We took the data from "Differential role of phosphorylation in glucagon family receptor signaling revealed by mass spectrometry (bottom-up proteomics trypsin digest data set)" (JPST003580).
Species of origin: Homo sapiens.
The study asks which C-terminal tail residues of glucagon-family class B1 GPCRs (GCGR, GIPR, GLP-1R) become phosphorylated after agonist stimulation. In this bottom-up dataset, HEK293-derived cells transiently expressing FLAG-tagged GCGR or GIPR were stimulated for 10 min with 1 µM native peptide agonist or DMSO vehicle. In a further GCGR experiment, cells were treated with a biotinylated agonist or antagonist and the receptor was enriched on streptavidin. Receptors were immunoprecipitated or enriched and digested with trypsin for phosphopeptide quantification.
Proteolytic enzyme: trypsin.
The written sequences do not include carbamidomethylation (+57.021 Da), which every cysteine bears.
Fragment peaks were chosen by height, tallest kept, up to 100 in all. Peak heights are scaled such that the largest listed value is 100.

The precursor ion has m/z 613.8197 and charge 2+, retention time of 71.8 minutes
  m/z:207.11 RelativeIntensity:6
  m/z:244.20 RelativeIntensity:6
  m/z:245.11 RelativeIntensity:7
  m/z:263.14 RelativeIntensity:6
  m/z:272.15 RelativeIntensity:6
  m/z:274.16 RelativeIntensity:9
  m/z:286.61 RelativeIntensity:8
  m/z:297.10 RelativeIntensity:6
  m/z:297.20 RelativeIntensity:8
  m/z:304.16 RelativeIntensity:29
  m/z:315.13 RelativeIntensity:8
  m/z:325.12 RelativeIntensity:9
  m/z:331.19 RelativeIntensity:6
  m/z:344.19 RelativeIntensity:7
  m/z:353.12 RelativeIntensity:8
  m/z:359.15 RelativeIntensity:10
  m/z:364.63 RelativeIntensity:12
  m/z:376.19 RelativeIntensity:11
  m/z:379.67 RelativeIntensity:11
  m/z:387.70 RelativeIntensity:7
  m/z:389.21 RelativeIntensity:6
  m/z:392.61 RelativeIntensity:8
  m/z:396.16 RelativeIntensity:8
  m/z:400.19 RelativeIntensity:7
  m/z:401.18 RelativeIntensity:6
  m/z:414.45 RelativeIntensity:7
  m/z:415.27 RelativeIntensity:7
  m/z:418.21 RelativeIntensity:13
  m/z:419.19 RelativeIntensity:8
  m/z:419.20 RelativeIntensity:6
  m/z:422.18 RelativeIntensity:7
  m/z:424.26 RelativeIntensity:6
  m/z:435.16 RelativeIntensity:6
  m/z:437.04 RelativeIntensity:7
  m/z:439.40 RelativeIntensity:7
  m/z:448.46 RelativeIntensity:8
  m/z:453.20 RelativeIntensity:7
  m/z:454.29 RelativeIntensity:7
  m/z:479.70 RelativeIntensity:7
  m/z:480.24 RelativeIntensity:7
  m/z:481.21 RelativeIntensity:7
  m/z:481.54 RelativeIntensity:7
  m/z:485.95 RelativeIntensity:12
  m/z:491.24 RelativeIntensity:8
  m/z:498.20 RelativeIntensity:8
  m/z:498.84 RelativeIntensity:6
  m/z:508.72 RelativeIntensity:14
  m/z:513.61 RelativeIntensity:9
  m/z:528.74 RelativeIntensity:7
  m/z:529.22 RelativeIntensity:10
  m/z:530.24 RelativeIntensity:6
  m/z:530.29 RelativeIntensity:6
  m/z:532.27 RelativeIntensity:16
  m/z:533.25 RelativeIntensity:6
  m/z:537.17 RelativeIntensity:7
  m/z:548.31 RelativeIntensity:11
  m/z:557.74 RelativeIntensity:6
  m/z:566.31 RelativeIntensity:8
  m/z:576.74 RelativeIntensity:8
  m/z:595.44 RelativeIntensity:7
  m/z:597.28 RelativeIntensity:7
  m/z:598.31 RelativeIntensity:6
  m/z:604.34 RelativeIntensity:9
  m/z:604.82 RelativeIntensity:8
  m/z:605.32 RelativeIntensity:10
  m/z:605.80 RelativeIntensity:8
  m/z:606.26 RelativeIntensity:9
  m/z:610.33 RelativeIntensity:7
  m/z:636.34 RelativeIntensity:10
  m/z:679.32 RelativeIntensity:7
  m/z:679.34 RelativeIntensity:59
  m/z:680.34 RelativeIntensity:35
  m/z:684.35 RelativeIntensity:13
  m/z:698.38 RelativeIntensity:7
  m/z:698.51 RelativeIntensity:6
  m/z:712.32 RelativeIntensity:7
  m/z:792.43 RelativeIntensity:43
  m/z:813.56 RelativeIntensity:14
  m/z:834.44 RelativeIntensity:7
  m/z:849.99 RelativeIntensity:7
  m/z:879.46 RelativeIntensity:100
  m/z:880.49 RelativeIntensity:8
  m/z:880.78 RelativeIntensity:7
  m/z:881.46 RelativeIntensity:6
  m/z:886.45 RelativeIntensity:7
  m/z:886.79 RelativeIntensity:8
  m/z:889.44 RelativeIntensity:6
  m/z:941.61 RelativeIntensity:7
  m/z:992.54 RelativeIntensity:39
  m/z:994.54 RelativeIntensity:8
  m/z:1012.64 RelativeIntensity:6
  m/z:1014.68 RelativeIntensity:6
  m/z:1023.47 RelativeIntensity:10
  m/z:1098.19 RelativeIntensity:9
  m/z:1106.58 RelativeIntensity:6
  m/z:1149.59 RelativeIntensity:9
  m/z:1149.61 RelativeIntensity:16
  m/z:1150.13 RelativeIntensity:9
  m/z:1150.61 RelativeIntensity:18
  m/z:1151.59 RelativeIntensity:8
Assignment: SFLSLFLDER
Confidence in the match: confident, 99%
Chemical formula: C57H87N13O17; Calculated monoisotopic mass: 1225.6343 Da; Explained intensity: 33%; Organism: Homo sapiens; Precursor neutral mass: 1225.625 Da; Stretches of unproven order: S1-F2, E9-R10
Peak labels: 207.11 -> a2 | 304.16 -> y2 | 376.19 -> internal FLD | 401.18 -> y3-18 | 419.19 -> y3 | 530.29 -> b5-18 | 532.27 -> y4 | 548.31 -> b5 | 604.82 -> precursor-18^2 | 605.32 -> precursor-17^2 | 679.34 -> y5 | 792.43 -> y6 | 879.46 -> y7 | 992.54 -> y8